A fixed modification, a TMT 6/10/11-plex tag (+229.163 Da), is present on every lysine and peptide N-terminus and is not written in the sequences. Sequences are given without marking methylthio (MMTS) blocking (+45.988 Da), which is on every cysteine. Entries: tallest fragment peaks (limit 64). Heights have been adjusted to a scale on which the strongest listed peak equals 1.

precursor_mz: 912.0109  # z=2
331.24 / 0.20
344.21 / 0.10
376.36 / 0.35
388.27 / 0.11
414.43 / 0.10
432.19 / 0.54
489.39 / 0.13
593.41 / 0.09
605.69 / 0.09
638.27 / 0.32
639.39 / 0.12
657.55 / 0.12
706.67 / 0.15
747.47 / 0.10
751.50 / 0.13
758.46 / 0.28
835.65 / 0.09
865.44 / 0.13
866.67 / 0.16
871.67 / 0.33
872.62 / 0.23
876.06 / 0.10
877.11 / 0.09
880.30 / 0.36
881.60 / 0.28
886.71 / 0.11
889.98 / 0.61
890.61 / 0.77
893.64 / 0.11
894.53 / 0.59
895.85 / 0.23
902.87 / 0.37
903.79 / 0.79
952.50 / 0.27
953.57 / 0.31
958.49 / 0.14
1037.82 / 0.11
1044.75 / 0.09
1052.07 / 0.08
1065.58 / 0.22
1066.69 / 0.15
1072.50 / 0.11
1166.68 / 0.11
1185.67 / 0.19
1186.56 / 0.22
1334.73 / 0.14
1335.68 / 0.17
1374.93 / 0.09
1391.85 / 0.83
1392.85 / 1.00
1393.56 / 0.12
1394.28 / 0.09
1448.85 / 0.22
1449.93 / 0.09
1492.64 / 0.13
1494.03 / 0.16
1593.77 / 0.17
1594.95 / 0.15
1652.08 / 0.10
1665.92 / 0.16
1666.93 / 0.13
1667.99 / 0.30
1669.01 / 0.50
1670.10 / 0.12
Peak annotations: 331.24: b1 | 376.36: y1 | 414.43: b2-H2O | 432.19: b2 | 489.39: y2 | 638.27: y3 | 657.55: b4 | 751.50: y4 | 758.46: b5 | 865.44: y5 | 871.67: b6 | 872.62: b6+i | 902.87: prec-H2O^2 | 952.50: y6 | 958.49: b7 | 1065.58: y7 | 1066.69: y7+i | 1072.50: b8 | 1166.68: y8 | 1185.67: b9 | 1334.73: b10 | 1391.85: y10 | 1492.64: y11
Candidates, best first:
#1 TTPQTLSNLCLK	confident, 99%
Bonds covered: 10 of 11
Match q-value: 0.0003
Source protein: Protein argonaute-2 (AGO2, Q9UKV8)
Residues: 555-566
Observed mass: 1822.007 Da
Stretches of unproven order: P3-Q4

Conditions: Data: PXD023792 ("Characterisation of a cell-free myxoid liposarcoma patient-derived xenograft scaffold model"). The sample was obtained from Homo sapiens. The study builds a cell-free 3D model of myxoid liposarcoma by decellularising patient-derived xenograft tumours grown in nude mice. Mass spectrometry characterised the protein composition of the scaffolds (four replicates), which were then repopulated with sarcoma cells with or without FUS::DDIT3 expression and studied by RNA sequencing. Recorded for this sample: material: decellularised tumour scaffold; clinical group: myxoid liposarcoma. Peptides were generated by digestion with trypsin. Run on Orbitrap Fusion, fragmented with CID. Fragment tolerance: 0.5 m/z.